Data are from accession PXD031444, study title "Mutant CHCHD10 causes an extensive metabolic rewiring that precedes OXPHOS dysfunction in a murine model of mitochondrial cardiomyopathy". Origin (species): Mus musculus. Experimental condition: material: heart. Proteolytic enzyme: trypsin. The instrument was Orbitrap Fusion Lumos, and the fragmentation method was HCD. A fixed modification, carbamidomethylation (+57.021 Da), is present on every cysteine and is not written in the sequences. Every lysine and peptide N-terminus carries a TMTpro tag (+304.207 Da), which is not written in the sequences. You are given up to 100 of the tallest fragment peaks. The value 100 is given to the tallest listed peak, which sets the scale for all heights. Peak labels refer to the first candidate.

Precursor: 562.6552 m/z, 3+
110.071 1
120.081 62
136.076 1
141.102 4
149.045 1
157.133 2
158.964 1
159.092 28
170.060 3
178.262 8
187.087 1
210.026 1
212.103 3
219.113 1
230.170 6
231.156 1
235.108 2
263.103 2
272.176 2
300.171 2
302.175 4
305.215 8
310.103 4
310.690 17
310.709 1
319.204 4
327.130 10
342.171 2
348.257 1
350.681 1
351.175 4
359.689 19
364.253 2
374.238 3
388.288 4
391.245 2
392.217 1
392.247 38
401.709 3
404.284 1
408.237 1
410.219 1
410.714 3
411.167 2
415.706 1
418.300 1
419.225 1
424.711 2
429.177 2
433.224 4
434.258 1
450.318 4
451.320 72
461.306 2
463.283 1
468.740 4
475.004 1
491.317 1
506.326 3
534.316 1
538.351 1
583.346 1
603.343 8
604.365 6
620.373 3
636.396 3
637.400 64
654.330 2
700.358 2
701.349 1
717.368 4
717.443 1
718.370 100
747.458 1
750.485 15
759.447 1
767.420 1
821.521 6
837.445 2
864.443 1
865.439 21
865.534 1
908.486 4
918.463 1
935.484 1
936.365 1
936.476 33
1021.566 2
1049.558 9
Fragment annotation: 451.320 = y1 +K; 637.400 = y2 +W; 319.204 = y2^2+; 750.485 = y3 +L; 821.521 = y4 +A; 392.247 = b1 +S; 603.343 = b3 +PN; 718.370 = b4 +D; 865.439 = b5 +F; 936.476 = b6 +A; 1049.558 = b7 +L; 620.373 = y2-17; 310.690 = y2-17^2+; 700.358 = b4-18; 701.349 = b4-17; 918.463 = b6-18; 364.253 = a1; 461.306 = a2; 837.445 = a5; 908.486 = a6; 1021.566 = a7; 212.103 = int(PN); 219.113 = int(FA); 235.108 = int(DF-28); 263.103 = int(DF); 272.176 = int(LW-28); 300.171 = int(LW); 327.130 = int(PND); 120.081 = immonium F; 159.092 = immonium W; 305.215 = whole tag
Peptide call: SPNDFALWK, 0.99
Formula: C67[13C]14H122N14[15N]4O20; Calculated monoisotopic mass: 1684.9434 Da; Share of listed intensity explained: 79%; Bond coverage: 7 of 8; Taxon: Mus musculus; Neutral mass: 1684.944 Da